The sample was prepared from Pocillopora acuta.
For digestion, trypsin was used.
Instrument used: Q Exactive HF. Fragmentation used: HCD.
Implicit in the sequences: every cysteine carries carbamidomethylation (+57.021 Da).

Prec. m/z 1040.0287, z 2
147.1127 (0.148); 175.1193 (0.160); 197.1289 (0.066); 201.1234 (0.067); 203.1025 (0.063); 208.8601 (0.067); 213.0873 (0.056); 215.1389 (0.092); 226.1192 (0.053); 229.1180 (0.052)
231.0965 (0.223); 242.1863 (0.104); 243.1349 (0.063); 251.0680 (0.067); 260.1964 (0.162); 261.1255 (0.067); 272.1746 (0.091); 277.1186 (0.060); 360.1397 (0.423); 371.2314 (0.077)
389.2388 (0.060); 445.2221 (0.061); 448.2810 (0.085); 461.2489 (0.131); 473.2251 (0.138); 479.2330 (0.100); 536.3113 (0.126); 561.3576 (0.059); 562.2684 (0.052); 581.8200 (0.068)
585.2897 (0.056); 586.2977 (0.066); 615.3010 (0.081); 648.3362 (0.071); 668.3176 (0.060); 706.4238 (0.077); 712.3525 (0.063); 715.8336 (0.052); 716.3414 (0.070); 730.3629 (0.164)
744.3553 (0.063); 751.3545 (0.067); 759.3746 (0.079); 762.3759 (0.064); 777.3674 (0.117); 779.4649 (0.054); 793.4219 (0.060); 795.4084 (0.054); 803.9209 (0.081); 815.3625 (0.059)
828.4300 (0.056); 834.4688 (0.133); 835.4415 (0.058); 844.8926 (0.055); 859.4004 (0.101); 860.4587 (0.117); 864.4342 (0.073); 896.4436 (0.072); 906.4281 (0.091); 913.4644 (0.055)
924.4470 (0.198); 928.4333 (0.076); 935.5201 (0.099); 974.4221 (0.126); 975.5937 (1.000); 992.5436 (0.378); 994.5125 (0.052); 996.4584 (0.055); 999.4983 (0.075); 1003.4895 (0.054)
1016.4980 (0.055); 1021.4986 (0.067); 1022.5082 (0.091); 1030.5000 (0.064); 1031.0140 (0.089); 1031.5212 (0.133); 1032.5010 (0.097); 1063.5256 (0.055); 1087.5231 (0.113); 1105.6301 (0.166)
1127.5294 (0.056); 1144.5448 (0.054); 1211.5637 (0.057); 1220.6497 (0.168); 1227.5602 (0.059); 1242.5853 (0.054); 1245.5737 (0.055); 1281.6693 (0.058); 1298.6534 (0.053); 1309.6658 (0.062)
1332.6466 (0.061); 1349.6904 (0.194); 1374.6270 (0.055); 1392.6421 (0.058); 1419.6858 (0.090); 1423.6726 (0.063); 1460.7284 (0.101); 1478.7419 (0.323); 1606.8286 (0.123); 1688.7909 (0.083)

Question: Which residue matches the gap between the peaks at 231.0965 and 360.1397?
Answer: Measured gap 129.0432 versus residue mass 129.0426: a match to glutamate (E).

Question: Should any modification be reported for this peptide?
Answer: Negative.

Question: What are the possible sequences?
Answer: TEELKEEDIGTGAGLFEIK (confidence 99%)

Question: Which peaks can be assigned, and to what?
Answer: y1 (147.1127), int. DI-28 (201.1234), a2 (203.1025), b2-18 (213.0873), int. EL-28 (215.1389), int. DI (229.1180), b2 (231.0965), y2-18 (242.1863), int. EL (243.1349), y2 (260.1964), int. FE (277.1186), b3 (360.1397), y3-18 (371.2314), y3 (389.2388), b4 (473.2251), y4 (536.3113), y6 (706.4238), b6-18 (712.3525), b14(2+) (715.8336), b14(2+) isotope (716.3414), b6 (730.3629), y15-17(2+) (795.4084), y15(2+) (803.9209), y8 (834.4688), b7 (859.4004), y16(2+) (860.4587), y9 (935.5201), b8 (974.4221), y10 (992.5436), precursor-18(2+) (1031.0140), precursor-17(2+) (1031.5212), b9 (1087.5231), y11 (1105.6301), b10 (1144.5448), y12 (1220.6497), b11-18 (1227.5602), b11 (1245.5737), y13-17 (1332.6466), y13 (1349.6904), y14-18 (1460.7284), y14 (1478.7419), y15 (1606.8286)

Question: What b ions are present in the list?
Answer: b2, b3, b4, b6, b7, b8, b9, b10, b11 and b14.

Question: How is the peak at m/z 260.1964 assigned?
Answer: m/z 260.1964 is labelled y2, which refers to the last 2 residues (IK), charge 1+.

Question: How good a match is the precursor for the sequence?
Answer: Referenced to the computed m/z of 1040.0282, the error is +0.4 ppm.

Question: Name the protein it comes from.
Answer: T-complex protein 1 subunit gamma (pdam_00010400, A0A3M6UR08, Pocillopora damicornis), residues 184 to 202; the same sequence is also encoded elsewhere (other genes: 1).